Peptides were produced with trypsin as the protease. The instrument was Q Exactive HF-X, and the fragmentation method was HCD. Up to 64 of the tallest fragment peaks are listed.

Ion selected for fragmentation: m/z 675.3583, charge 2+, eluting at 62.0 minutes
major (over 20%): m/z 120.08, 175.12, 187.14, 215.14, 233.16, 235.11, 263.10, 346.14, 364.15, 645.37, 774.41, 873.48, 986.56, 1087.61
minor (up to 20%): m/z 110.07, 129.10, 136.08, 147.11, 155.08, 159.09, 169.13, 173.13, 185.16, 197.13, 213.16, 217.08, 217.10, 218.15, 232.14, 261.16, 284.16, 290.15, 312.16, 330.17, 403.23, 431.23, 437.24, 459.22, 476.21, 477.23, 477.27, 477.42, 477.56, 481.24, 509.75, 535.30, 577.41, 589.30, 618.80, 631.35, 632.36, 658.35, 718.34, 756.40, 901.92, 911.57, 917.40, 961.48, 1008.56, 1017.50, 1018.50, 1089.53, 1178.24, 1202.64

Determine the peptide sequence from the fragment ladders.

Precursor m/z 675.3583 at 2+ works out to 1348.702 Da neutral mass.

y-ion series, C-terminus onward, starting at 19.018 (water plus a proton):
y1 175.12: +156.10 = R
y2 290.15: +115.03 = D
y3 403.23: +113.08 = L/I
y 645.37: +242.14 = a gap that could be E + L/I, or K + N
y 774.41: +129.04 = E
y 873.48: +99.07 = V
y 986.56: +113.08 = L/I
y 1087.61: +101.05 = T
y 1202.64: +115.03 = D
From the last y ion up to MH+: 147.07 = F

Start at 1.007 (a proton) and follow the b series from the N-terminus:
b2 263.10: +262.09 = a gap that could be D + F, or M + M
b3 364.15: +101.05 = T
b4 477.23: +113.08 = L/I

What the steps support is FDTLVE<gap 242.14>LDR; they leave the rest open. Read L as L or I.

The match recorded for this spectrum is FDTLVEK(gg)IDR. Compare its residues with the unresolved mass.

The gap of 242.14 is K(gg), calculated 242.138.
Peptide mass: 1348.699 Da (calculated).

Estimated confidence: confident, 99%
Assignments: 873.48 y6, 774.41 y5, 120.08 Imm-F, 364.15 b3, 263.10 b2, 175.12 y1, 346.14 b3-H2O, 645.37 y4, 986.56 y7, 187.14 internal TL-CO, 1087.61 y8, 215.14 internal TL, 235.11 a2, 290.15 y2, 185.16 internal LV-CO, 403.23 y3, 459.22 b4-H2O, 756.40 y5-H2O, 312.16 internal DTL-H2O, 197.13 internal TL-H2O, 477.23 b4, 1202.64 y9, 330.17 internal DTL, 217.08 internal DT, 437.24 y6²⁺, 535.30 y8-H2O²⁺, 213.16 internal LV